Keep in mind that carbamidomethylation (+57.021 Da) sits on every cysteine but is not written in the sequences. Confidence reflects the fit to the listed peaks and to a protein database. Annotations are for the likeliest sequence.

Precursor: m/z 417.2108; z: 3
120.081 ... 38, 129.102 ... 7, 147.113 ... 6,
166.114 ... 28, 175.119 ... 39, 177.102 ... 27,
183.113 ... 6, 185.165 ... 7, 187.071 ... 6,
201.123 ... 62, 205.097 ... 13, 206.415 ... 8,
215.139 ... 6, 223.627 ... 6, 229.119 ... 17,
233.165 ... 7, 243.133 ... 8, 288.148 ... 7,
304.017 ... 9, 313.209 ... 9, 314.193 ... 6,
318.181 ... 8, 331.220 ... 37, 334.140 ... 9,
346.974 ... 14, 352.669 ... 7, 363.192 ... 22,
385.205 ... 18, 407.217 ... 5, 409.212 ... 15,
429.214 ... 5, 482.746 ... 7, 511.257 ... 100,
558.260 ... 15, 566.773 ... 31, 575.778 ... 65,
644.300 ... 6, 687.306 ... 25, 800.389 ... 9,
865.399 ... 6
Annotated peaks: imm. F 120.08; y2++ 166.11; y1 175.12; internal GF-CO 177.10; internal EG 187.07; a2 201.12; internal GF 205.10; internal LE-CO 215.14; y3++ 223.63; b2 229.12; internal LE 243.13; y4++ 288.15; y2-H2O 313.21; y2-NH3 314.19; internal GFL 318.18; y2 331.22; internal EGF 334.14; y5++ 352.67; y6++ 409.21; y7++ 482.75; y8++ 511.26; y4-NH3 558.26; y9-H2O++ 566.77; y9++ 575.78; y5-NH3 687.31; y6-NH3 800.39
Leading candidate: VEGFLEEDRR
Reliability: 0.99
Alternative assignments: none in contention
Chemical formula: C53H84N16O19; Theoretical neutral mass: 1248.6099 Da; Precursor error: +0.6 ppm; Intensity explained: 83%; Cleavages seen: 9 of 9; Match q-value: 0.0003; Neutral mass: 1248.611 Da; Residues the ladder does not order: none

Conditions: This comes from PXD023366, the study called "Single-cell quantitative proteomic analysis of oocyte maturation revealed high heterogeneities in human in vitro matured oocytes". Taxon: Homo sapiens. Sample details: material: oocyte (single cell); time: metaphase II; treatment: in vitro maturation. Cleavage enzyme: trypsin. Spectra were acquired by HCD fragmentation; the instrument was Q Exactive HF.